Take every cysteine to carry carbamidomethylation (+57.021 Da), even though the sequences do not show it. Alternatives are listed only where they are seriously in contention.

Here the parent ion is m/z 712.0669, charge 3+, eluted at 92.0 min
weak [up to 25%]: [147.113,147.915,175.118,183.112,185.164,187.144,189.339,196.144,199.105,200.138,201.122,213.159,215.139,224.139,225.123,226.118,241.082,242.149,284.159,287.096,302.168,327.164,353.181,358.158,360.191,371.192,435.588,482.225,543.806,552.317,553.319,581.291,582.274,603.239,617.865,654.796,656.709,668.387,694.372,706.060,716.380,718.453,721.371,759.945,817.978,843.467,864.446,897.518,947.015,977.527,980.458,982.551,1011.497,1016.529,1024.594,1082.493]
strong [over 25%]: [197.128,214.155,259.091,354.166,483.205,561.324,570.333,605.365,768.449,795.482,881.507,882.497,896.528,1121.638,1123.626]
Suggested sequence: QLEEVLSTLPQTPKPGLQR, probability 0.99
Elemental formula: C94H160N26O30
Intensity explained: 75%
Bond coverage: 12 of 18
Protein: DNA gyrase subunit B (gyrB, A0ABN3ZGD7)
Protein positions: 554-572
Organism: Bacillus atrophaeus
Fragment assignments: y1 (175.118), y5 (570.333), y7 (795.482), y8 (896.528), y9 (1024.594), y10 (1121.638), y10^2 (561.324), y11^2 (617.865), y12^2 (668.387), y14^2 (768.449), y15^2 (817.978), y16^2 (882.497), y17^2 (947.015), b2 (242.149), b3 (371.192), y10-H2O^2 (552.317), b2-H2O (224.139), b2-NH3 (225.123), b3-H2O (353.181), b3-NH3 (354.166), b4-H2O (482.225), b4-NH3 (483.205), b5-H2O (581.291), b5-NH3 (582.274), b6-H2O (694.372), a2 (214.155), precursor-H2O^3 (706.060), internal LS-H2O (183.112), internal VL-CO (185.164), internal TL-CO (187.144), internal TL-H2O (197.128), internal TP (199.105), internal LS (201.122), internal VL (213.159), internal TL (215.139), internal PQ (226.118), internal EE-H2O (241.082), internal EE (259.091), internal LST-H2O (284.159), internal LST (302.168), internal PQT (327.164), internal EEV (358.158)

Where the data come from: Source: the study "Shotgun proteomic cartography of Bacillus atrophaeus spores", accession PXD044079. The sample under study is from Bacillus atrophaeus ATCC 9372. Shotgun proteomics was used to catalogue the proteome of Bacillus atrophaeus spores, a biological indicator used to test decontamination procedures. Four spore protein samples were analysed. The sample: strain: ATCC 9372; material: spores; extract: SDS-PAGE single band, trypsin digest. Proteins were proteolysed with trypsin. Data were collected on Q Exactive HF.